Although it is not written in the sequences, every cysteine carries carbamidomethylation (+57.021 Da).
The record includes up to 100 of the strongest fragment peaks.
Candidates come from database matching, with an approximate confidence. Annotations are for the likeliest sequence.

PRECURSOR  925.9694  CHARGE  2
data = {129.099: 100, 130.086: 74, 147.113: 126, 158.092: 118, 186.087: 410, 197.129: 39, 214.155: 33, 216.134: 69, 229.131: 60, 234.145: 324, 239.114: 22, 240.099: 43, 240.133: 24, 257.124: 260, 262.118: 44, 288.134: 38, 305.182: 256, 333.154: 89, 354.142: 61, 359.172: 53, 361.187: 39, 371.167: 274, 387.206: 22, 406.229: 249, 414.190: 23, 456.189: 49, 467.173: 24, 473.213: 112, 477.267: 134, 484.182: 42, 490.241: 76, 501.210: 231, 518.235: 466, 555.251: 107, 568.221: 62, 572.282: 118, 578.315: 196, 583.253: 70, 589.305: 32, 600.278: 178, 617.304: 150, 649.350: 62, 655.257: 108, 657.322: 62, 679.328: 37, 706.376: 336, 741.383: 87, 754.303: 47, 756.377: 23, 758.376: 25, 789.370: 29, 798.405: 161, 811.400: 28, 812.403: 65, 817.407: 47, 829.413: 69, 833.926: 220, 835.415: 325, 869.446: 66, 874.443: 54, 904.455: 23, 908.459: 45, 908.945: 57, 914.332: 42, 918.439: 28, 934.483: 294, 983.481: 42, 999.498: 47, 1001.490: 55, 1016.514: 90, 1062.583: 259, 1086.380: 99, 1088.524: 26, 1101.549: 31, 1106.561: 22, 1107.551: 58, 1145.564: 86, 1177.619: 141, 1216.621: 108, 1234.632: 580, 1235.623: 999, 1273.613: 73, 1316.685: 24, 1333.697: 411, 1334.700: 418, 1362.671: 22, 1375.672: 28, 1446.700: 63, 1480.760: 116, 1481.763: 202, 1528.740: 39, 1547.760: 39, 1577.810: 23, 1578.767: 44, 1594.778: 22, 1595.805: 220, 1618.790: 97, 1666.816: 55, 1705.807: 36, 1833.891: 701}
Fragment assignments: 147.113 y1 +K, 234.145 y2 +S, 305.182 y3 +A, 406.229 y4 +T, 477.267 y5 +A, 578.315 y6 +T, 649.350 y7 +A, 706.376 y8 +G, 835.415 y9 +Q(deam), 934.483 y10 +V, 1062.583 y11 +K, 589.305 y12^2 +D, 1234.632 y13 +G, 1333.697 y14 +V, 1480.760 y15 +F, 186.087 b2 +NA, 257.124 b3 +A, 371.167 b4 +N, 518.235 b5 +F, 617.304 b6 +V, 1016.514 b10, 1145.564 b11 +Q(deam), 1273.613 b13 +GA, 130.086 y1-NH3, 216.134 y2-H2O, 817.407 y9-H2O, 1216.621 y13-H2O, 239.114 b3-H2O, 240.099 b3-NH3, 354.142 b4-NH3, 501.210 b5-NH3, 600.278 b6-NH3, 999.498 b10-NH3, 679.328 b14-NH3^2, 1528.740 b16-H2O, 158.092 a2, 229.131 a3, 490.241 a5, 262.118 int NF, 333.154 int ANF, 361.187 int NFV, 1334.700 y14 isotope, 1481.763 y15 isotope
Best candidate: NAANFVGDKVQ(deam)GATATASK
How sure: 99%
Molecular formula: C78H127N23O29; Monoisotopic mass: 1849.9170 Da; Share of listed intensity explained: 60%; Bonds covered: 17 of 18; Species: Sordaria macrospora; Observed mass: 1849.924 Da; Order taken from the database: N1-A2

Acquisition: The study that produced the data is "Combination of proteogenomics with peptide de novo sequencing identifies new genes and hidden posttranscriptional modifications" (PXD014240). The sample is from Sordaria macrospora. The sample: strain: R19027 (wild type); genotype: wild type; genome: PRJNA391581; material: mycelium; time: 7 days; medium: BMM liquid medium; method: trypsin digestion, pH 8. Digested with trypsin.